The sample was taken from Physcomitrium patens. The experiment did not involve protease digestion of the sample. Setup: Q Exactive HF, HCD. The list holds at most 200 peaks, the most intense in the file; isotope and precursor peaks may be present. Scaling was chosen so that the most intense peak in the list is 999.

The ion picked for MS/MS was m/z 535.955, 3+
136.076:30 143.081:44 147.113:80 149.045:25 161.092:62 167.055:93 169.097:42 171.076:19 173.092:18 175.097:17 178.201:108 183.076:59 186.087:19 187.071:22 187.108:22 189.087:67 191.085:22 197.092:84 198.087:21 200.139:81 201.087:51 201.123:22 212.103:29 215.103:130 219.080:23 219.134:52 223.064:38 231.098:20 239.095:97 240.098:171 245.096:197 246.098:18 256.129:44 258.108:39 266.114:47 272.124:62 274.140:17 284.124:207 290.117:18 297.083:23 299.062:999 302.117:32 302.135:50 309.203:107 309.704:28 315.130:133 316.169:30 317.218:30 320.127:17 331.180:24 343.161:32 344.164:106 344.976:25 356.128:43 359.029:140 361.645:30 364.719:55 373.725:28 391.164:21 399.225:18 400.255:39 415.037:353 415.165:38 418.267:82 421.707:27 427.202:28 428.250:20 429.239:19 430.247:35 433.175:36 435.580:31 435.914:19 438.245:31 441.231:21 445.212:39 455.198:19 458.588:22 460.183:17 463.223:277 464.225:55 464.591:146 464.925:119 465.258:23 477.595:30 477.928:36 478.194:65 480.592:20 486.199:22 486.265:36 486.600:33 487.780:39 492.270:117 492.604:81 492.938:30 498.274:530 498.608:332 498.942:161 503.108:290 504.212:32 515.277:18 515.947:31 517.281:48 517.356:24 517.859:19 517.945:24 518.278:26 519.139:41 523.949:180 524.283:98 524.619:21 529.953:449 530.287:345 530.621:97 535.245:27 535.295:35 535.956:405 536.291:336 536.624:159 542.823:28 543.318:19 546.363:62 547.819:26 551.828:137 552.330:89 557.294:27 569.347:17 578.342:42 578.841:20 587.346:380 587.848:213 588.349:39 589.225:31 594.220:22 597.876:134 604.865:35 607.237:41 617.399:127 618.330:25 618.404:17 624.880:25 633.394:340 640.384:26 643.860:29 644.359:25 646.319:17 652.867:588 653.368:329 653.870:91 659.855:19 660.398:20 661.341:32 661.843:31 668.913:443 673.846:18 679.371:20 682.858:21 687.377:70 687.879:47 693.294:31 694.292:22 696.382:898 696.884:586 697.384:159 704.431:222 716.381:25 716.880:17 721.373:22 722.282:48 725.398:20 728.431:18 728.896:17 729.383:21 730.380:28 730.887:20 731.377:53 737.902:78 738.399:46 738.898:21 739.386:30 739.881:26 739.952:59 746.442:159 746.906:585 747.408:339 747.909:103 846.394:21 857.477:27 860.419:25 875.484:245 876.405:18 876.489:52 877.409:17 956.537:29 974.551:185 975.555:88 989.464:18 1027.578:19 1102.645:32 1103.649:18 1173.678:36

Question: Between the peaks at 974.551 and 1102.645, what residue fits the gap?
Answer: Delta = 128.094; match: lysine (K) (residue mass 128.095).

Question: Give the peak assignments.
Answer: {"147.113": "y1", "161.092": "internal TS-CO", "171.076": "internal TS-H2O", "173.092": "internal EA-CO", "183.076": "internal EA-H2O", "187.108": "a2", "189.087": "internal TS", "191.085": "internal SM-CO", "197.092": "b2-H2O", "200.139": "internal AK", "201.087": "internal EA", "201.123": "y4-NH3^2+", "215.103": "b2", "219.080": "internal SM", "274.140": "a3", "284.124": "b3-H2O", "290.117": "internal SMA", "302.117": "internal TSM-H2O", "302.135": "b3", "309.203": "y6^2+", "309.704": "y6^2+ 13C", "317.218": "y3", "320.127": "internal TSM", "331.180": "internal MAK", "364.719": "y7-H2O^2+", "373.725": "y7^2+", "391.164": "internal TSMA", "400.255": "y4-H2O", "415.165": "b4-H2O", "418.267": "y4", "421.707": "b8-H2O^2+", "428.250": "internal AKVE", "429.239": "y8-H2O^2+", "430.247": "internal MAKV", "433.175": "b4", "435.580": "y12^3+", "435.914": "y12^3+ 13C", "438.245": "y8^2+", "464.591": "y13^3+", "464.925": "y13^3+ 13C", "465.258": "y13^3+ 13C2", "486.199": "b5-H2O", "487.780": "y9^2+", "498.274": "y14^3+", "498.608": "y14^3+ 13C", "498.942": "y14^3+ 13C2", "504.212": "b5", "529.953": "precursor-H2O^3+", "530.287": "precursor-H2O^3+ 13C", "530.621": "precursor-H2O^3+ 13C2", "535.956": "precursor^3+", "536.291": "precursor^3+ 13C", "536.624": "precursor^3+ 13C2", "542.823": "y10-H2O^2+", "546.363": "y5", "551.828": "y10^2+", "552.330": "y10^2+ 13C", "578.342": "y11-H2O^2+", "578.841": "y11-H2O^2+ 13C", "587.346": "y11^2+", "587.848": "y11^2+ 13C", "588.349": "y11^2+ 13C2", "617.399": "y6", "618.404": "y6 13C", "643.860": "y12-H2O^2+", "644.359": "y12-H2O^2+ 13C", "652.867": "y12^2+", "653.368": "y12^2+ 13C", "653.870": "y12^2+ 13C2", "687.377": "y13-H2O^2+", "687.879": "y13-H2O^2+ 13C", "696.382": "y13^2+", "696.884": "y13^2+ 13C", "697.384": "y13^2+ 13C2", "721.373": "b14-H2O^2+", "728.431": "y7-H2O", "730.380": "b14^2+", "730.887": "b14^2+ 13C", "731.377": "b7", "737.902": "y14-H2O^2+", "738.399": "y14-H2O^2+ 13C", "738.898": "y14-H2O^2+ 13C2", "746.442": "y7", "746.906": "y14^2+", "747.408": "y14^2+ 13C", "747.909": "y14^2+ 13C2", "857.477": "y8-H2O", "860.419": "b8", "875.484": "y8", "876.489": "y8 13C", "956.537": "y9-H2O", "974.551": "y9", "975.555": "y9 13C", "989.464": "b9", "1102.645": "y10", "1103.649": "y10 13C", "1173.678": "y11"}

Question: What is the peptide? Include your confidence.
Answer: [+42.0106]-ATSMAKVEEAKTGLK
Certainty: almost certain, 99%